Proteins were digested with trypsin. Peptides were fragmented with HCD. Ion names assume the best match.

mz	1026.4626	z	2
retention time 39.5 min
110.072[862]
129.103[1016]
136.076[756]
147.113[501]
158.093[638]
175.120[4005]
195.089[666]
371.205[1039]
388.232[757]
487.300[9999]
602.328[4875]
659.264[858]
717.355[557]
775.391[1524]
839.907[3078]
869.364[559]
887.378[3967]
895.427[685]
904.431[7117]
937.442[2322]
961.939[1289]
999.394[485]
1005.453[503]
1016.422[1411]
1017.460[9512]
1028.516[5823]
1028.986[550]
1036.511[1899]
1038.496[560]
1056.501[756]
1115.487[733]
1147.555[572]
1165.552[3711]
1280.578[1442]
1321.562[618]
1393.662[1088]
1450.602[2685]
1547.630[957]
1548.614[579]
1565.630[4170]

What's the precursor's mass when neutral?
2050.911 Da [(m/z − 1.00728) × 2].

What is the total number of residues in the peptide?
The peptide is 18 residues long.

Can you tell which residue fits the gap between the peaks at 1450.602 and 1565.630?
The two peaks differ by 115.028; this matches aspartate (D), residue mass 115.027.

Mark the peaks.
mz,ion
136.076,Y immonium
158.093,y(1)-NH3
175.120,y(1)
371.205,y(4)-NH3
388.232,y(4)
487.300,y(5)
602.328,y(6)
659.264,b(5)
717.355,y(7)
775.391,y(14)²⁺
839.907,y(15)²⁺
869.364,b(7)-H2O
887.378,b(7)
895.427,y(16)-H2O²⁺
904.431,y(16)²⁺
937.442,y(9)
961.939,y(17)²⁺
999.394,b(8)-NH3
1016.422,b(8)
1017.460,parent-H2O²⁺
1036.511,y(10)
1115.487,b(9)
1165.552,y(11)
1280.578,y(12)
1393.662,y(13)
1450.602,b(12)
1547.630,b(13)-H2O
1548.614,b(13)-NH3
1565.630,b(13)

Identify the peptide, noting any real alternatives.
1. EDEERLDEVGYDDVGGVR (confident)

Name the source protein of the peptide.
Uncharacterized protein (LOC123172095, A0A3B6TY92), residues 193 to 210 (not unique: other genes encoding it, 1).

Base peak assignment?
The peak at m/z 487.300 belongs to y(5), i.e. the last 5 residues (VGGVR), charge 1+.

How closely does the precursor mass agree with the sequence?
That is an error of +1.3 ppm, since the calculated m/z is 1026.4613.

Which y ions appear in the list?
y1, y4, y5, y6, y7, y9, y10, y11, y12, y13, y14, y15, y16 and y17.